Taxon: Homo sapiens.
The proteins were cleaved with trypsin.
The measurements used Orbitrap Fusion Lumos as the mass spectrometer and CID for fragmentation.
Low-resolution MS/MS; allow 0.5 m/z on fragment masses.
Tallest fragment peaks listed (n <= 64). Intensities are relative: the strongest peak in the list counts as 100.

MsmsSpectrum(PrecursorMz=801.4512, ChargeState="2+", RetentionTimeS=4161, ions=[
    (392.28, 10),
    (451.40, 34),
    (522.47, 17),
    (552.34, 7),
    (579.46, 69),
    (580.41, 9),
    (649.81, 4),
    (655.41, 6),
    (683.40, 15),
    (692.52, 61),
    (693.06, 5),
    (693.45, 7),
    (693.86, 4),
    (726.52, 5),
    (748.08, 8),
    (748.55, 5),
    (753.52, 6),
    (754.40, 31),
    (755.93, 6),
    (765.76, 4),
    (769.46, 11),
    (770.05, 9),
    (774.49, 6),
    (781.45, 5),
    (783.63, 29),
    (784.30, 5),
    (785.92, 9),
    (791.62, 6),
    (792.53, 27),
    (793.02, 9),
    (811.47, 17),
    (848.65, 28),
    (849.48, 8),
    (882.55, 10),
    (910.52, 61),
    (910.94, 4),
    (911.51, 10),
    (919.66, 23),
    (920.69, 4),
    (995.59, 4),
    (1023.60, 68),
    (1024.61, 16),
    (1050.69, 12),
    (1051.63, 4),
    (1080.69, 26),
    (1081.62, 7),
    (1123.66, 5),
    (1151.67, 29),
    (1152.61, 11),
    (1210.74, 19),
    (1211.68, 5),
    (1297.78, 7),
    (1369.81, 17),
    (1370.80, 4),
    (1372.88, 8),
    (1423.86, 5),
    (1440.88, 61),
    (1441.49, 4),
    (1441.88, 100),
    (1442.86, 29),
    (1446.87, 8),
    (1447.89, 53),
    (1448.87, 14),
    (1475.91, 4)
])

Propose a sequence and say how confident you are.
(tmtpro)-SC(cam)MAGVLGAK(tmtpro) (very high)

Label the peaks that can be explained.
451.40,y1
522.47,y2
579.46,y3
692.52,y4
791.62,y5
848.65,y6
919.66,y7
1050.69,y8
1210.74,y9
392.28,b1
552.34,b2
683.40,b3
754.40,b4
811.47,b5
910.52,b6
1023.60,b7
1080.69,b8
1151.67,b9
774.49,y5-NH3
655.41,a3
726.52,a4
882.55,a6
995.59,a7
1123.66,a9
792.53,precursor-H2O++
580.41,y3 isotope
849.48,y6 isotope
920.69,y7 isotope
1024.61,b7 isotope
1051.63,y8 isotope
1081.62,b8 isotope
1152.61,b9 isotope
1211.68,y9 isotope

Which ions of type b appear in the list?
b1, b2, b3, b4, b5, b6, b7, b8 and b9.

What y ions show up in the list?
y1, y2, y3, y4, y5, y6, y7, y8 and y9.